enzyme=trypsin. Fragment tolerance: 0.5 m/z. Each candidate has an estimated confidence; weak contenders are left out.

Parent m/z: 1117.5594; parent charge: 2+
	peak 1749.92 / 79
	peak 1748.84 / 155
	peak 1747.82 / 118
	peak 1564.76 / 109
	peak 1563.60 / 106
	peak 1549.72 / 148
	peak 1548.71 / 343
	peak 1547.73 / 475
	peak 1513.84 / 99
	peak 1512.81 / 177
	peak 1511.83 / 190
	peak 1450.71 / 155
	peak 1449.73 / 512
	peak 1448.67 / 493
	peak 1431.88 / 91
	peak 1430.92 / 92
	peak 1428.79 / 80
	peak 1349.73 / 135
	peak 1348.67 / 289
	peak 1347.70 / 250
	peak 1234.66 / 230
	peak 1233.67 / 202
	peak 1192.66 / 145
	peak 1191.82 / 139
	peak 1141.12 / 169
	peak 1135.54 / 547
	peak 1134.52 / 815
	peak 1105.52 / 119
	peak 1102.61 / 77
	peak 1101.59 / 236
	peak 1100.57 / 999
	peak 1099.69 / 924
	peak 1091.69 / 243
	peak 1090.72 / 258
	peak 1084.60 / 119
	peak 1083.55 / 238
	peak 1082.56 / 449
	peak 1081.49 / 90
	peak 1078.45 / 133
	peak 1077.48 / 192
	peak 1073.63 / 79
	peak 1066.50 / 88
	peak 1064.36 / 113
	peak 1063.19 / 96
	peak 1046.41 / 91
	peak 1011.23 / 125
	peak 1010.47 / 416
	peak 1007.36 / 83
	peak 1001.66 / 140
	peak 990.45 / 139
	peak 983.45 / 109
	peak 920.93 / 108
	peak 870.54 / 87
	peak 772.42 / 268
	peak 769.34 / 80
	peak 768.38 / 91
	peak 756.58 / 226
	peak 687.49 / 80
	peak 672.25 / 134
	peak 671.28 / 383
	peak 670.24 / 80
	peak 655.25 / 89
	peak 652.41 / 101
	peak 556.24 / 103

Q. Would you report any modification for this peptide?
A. Yes, it bears carbamidomethylation on C1 and dioxidation on W13.

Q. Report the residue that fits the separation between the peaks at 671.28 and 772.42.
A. The gap is 101.14, which matches threonine (T), residue mass 101.05.

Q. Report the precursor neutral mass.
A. It is 2233.104 Da, since (m/z − 1.00728) × 2 gives that value.

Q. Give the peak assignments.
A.
671.28	y7
772.42	y8 +T
990.45	y9 +W[Dioxidation]
1077.48	y10 +S
1134.52	y11 +G
1233.67	y12 +V
1347.70	y13 +N
1448.67	y14 +T
1547.73	y15 +V
1747.82	y17 +SI
1100.57	b10
1563.60	b14
556.24	b5-H2O
670.24	b6-NH3
768.38	b7-H2O
870.54	b8-NH3
983.45	b9-H2O
1082.56	b10-H2O
672.25	y7 M+1
1078.45	y10 M+1
1101.59	b10 M+1
1135.54	y11 M+1
1449.73	y14 M+1
1548.71	y15 M+1
1564.76	b14 M+1
1748.84	y17 M+1

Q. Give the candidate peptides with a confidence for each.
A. C[Carbamidomethyl]NVLSIVTNVGSW[Dioxidation]TPTTGPAK [strong, 90%]

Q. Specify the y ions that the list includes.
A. y7, y8, y9, y10, y11, y12, y13, y14, y15 and y17.

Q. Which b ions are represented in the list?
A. b10 and b14.

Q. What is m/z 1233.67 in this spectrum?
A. Ion y12 is the peak at m/z 1233.67: the last 12 residues (VGSWTPTTGPAK), charge 1+.

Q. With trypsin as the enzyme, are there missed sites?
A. No, none.